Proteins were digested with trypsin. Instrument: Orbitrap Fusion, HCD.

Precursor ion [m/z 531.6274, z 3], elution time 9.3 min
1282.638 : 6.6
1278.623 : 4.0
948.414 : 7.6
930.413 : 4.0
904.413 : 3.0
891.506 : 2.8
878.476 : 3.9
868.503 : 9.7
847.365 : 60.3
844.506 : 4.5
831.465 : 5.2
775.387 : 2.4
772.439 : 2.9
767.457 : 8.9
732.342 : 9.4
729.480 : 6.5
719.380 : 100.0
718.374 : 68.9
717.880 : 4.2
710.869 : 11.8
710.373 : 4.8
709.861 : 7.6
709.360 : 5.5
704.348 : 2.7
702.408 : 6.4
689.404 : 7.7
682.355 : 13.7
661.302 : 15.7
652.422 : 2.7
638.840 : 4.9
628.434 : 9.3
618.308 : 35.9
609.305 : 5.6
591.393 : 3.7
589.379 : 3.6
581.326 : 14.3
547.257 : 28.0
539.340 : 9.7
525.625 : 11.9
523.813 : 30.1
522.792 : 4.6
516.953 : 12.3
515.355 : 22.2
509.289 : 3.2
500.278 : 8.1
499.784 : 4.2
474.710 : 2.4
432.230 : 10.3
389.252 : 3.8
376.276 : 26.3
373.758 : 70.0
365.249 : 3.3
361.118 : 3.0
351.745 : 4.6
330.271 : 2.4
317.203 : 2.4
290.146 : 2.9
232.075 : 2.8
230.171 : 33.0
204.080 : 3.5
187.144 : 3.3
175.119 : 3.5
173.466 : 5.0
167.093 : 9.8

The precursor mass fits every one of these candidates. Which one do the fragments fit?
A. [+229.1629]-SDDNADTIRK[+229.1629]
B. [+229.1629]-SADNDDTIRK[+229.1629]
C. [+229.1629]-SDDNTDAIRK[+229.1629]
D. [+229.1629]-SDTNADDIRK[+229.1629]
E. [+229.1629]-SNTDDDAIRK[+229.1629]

It's A: [+229.1629]-SDDNADTIRK[+229.1629]. b and y ions matched to peaks: 13 for A, 8 for B, 10 for C, 7 for D and 5 for E.

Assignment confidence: near certain
Annotated peaks: 373.758 is y4 2+, 847.365 is b6, 230.171 is intact tag, 523.813 is y7 2+, 547.257 is b3, 376.276 is y1, 515.355 is y2-NH3, 661.302 is b4, 581.326 is y8 2+, 525.625 is precursor-H2O 3+, 432.230 is b2, 732.342 is b5, 628.434 is y3-NH3, 948.414 is b7, 729.480 is y4-NH3, 609.305 is b9 2+, 638.840 is y9 2+, 844.506 is y5-NH3, 365.249 is y4-NH3 2+, 704.348 is a5, 317.203 is b1